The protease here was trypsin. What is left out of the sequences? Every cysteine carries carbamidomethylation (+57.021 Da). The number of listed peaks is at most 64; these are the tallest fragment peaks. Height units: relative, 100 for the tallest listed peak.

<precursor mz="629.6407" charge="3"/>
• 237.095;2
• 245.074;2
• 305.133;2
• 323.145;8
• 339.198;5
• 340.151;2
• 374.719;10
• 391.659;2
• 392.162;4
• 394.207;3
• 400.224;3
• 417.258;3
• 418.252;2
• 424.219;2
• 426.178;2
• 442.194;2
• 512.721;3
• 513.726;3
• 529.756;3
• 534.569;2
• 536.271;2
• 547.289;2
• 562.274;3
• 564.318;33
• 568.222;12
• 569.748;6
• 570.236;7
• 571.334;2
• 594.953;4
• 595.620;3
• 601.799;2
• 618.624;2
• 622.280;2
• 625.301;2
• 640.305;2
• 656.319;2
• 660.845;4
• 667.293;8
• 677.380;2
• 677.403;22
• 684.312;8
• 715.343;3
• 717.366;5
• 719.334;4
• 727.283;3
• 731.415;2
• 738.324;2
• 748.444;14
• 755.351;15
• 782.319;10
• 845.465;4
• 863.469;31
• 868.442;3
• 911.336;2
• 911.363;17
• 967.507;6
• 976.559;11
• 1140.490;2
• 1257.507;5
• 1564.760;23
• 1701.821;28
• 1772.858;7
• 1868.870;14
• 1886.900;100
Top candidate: NAHMNVDELDALFNKR (confidence 99%)
Mods: none
Error: -5.4 ppm
Backbone bonds with an ion: 13 of 15
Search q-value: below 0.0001
Precursor neutral mass: 1885.900 Da
Order taken from the database: N14-R16
Explained peaks:
ion	m/z
internal DE	245.074
b3-H2O+	305.133
b3+	323.145
y6++	374.719
b7++	391.659
y3-NH3+	400.224
y3+	417.258
b9++	512.721
y4-NH3+	547.289
y4+	564.318
b5+	568.222
b10++	570.236
y10-H2O++	601.799
b6+	667.293
y5+	677.403
y12++	717.366
y6-NH3+	731.415
y6+	748.444
b7+	782.319
y7-H2O+	845.465
y7+	863.469
b8+	911.363
y8+	976.559
y13+	1564.760
y14+	1701.821
y15+	1772.858
p+	1886.900